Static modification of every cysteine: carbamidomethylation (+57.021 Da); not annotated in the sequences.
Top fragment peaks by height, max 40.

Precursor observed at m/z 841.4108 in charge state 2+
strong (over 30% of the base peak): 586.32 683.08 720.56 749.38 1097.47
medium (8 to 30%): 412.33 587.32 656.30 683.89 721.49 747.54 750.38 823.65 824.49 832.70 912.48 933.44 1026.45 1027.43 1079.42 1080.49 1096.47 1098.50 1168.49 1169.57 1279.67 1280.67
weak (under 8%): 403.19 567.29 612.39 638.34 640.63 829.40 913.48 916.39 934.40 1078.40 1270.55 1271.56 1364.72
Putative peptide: TSEPVAANYYPINSR
Conf.: confident, 99%
Could also be: none close
Mods: none
Molecular formula: C74H112N20O25
Monoisotopic mass: 1680.8107 Da
Precursor mass error: -2.2 ppm
Share of listed intensity explained: 73%
Bond coverage: 8 of 14
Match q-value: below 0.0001
Marked peaks: 683.08: y12++, 586.32: y5+, 1097.47: y9+, 749.38: y6+, 1026.45: y8+, 1096.47: b10+, 587.32: y5+ iso1, 1168.49: y10+, 832.70: p-H2O++, 747.54: y13++, 1027.43: y8+ iso1, 1098.50: y9+ iso1, 1079.42: b10-NH3+, 912.48: y7+, 933.44: b9+, 750.38: y6+ iso1, 1169.57: y10+ iso1, 656.30: b7+, 1078.40: b10-H2O+, 567.29: b6-H2O+, 913.48: y7+ iso1, 916.39: b9-NH3+, 638.34: b7-H2O+, 934.40: b9+ iso1, 1364.72: y12+

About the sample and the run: organism=Magallana gigas. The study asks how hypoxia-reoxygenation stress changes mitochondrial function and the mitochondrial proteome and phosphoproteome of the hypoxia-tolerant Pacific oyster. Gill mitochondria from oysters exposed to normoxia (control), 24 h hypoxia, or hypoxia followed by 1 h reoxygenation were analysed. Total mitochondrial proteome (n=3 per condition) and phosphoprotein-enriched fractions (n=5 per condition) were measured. Conditions of this sample: material: gill mitochondria; extract: phosphoprotein-enriched mitochondrial proteins. The protease used was trypsin. MS2 resolution: low (0.5 m/z tolerance).